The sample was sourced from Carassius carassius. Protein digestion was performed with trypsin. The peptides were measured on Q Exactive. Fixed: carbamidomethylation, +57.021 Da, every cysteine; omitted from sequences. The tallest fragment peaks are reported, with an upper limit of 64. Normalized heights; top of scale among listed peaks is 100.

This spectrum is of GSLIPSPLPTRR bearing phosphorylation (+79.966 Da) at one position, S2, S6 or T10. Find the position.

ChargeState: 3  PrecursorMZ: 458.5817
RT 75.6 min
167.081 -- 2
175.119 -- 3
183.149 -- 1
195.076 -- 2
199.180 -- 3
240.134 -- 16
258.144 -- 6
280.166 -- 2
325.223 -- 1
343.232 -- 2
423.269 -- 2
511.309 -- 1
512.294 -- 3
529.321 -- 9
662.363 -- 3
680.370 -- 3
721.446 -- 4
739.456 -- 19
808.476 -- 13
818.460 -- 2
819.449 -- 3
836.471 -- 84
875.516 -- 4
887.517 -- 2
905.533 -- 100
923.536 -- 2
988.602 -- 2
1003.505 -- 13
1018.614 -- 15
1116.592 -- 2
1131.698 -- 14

The site turns out to be S6: GSLIPS(ph)PLPTRR. Compatible with b3 at 258.144, y8 at 1003.505 and y9 at 1116.592: S6. Not compatible: S2. Placement on S6 fits y4 at 529.321 and y6 at 739.456; placement on T10 does not.

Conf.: 99%
Peak labels:
- 905.533: y8-H3PO4
- 739.456: y6
- 240.134: b3-H2O
- 1018.614: y9-H3PO4
- 1131.698: y10-H3PO4
- 808.476: y7-H3PO4
- 1003.505: y8
- 529.321: y4
- 258.144: b3
- 721.446: y6-H2O
- 175.119: y1
- 512.294: y4-NH3
- 1116.592: y9
- 511.309: y4-H2O